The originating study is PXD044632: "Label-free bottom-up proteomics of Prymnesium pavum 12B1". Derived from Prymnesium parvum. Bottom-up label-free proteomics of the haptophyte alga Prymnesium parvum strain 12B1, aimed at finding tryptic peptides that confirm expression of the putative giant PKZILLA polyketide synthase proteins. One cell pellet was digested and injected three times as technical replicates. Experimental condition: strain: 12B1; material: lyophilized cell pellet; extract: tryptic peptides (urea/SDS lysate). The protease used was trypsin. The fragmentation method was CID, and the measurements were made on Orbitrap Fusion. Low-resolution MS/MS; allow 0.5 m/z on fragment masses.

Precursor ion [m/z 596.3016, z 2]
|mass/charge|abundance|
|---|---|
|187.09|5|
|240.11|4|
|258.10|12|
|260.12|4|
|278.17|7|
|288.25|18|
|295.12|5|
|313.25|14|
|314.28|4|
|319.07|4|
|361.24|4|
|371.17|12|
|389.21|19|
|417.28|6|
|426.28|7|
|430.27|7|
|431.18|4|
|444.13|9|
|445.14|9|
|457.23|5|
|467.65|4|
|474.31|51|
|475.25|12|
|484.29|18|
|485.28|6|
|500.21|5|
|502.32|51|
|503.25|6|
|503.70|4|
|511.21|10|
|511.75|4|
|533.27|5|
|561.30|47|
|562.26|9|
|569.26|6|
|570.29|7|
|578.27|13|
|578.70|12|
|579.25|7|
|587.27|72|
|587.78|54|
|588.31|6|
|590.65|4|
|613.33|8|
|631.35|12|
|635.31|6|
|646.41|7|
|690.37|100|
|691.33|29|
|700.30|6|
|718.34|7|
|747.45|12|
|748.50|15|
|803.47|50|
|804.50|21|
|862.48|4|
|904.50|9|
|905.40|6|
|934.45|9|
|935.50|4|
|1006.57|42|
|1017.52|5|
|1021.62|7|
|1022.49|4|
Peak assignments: y2 = 288.25, y3 = 417.28, y4 = 474.31, y5 = 561.30, y6 = 690.37, y7 = 803.47, y8 = 934.45, y9 = 1021.62, y9^2 = 511.21, b3 = 258.10, b4 = 389.21, b5 = 502.32, b6 = 631.35, b7 = 718.34, b9 = 904.50, b10 = 1017.52, y4-NH3 = 457.23, b3-H2O = 240.11, b4-H2O = 371.17, b5-H2O = 484.29, b6-H2O = 613.33, b7-H2O = 700.30, a4 = 361.24, a8 = 747.45, precursor-H2O^2 = 587.27, y4+i = 475.25, b5-H2O+i = 485.28, b5+i = 503.25, y5+i = 562.26, y6+i = 691.33, y7+i = 804.50, b9+i = 905.40, y8+i = 935.50, y9+i = 1022.49
ID: LGSMIESGEIR - 0.99
PTMs: none
Molecular formula: C49H86N14O18S
Mass error: -6.6 ppm
Intensity explained: 70%
Backbone bonds with an ion: 9 of 10
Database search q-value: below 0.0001
Protein: Uncharacterized protein (AB1Y20_005371, A0AB34J5M2)
Neutral mass: 1190.589 Da